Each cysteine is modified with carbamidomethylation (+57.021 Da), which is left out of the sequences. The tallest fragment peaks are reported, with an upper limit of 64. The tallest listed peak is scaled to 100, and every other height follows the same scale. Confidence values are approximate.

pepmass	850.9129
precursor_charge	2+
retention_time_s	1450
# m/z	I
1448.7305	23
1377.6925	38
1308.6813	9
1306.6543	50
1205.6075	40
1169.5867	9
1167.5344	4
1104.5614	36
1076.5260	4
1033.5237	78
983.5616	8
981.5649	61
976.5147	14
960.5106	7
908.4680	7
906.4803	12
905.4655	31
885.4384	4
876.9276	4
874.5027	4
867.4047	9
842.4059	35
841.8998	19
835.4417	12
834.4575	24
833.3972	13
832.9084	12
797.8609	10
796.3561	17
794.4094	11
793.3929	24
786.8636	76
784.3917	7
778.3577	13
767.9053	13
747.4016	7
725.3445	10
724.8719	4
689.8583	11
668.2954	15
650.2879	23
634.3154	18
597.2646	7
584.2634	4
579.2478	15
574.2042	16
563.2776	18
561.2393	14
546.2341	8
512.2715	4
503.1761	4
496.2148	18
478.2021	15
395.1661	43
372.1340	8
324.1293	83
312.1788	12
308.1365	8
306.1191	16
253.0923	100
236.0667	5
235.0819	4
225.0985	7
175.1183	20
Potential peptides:
1. DHAATTAGAASLAGGHHR (0.99)
Modifications: none
Calculated monoisotopic mass: 1699.8139 Da
Explained intensity: 66%
Bonds covered: 13 of 17
From protein: General transcription factor IIE subunit 1 (GTF2E1, P29083)
Taxon: Homo sapiens
Neutral mass: 1699.811 Da
Explained peaks: 175.1183 (y1), 225.0985 (a2), 235.0819 (b2-H2O), 253.0923 (b2), 306.1191 (b3-H2O), 312.1788 (y2), 324.1293 (b3), 395.1661 (b4), 478.2021 (b5-H2O), 496.2148 (b5), 563.2776 (y5), 579.2478 (b6-H2O), 597.2646 (b6), 634.3154 (y6), 650.2879 (b7-H2O), 668.2954 (b7), 724.8719 (y16++), 747.4016 (y7), 784.3917 (y17-H2O++), 793.3929 (y17++), 796.3561 (b9), 841.8998 (parent-H2O++), 842.4059 (parent-NH3++), 905.4655 (y9), 1033.5237 (y11), 1104.5614 (y12), 1205.6075 (y13), 1306.6543 (y14), 1377.6925 (y15), 1448.7305 (y16)

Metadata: The sample comes from Homo sapiens. Recorded for this sample: strain: K562; treatment: none (nuclear proteome); extract: nuclear extract, FASP digest; method: label-free, SAX fractionation; fraction: SAX pH 11. Peptides were generated by digestion with trypsin. Fragmented using HCD.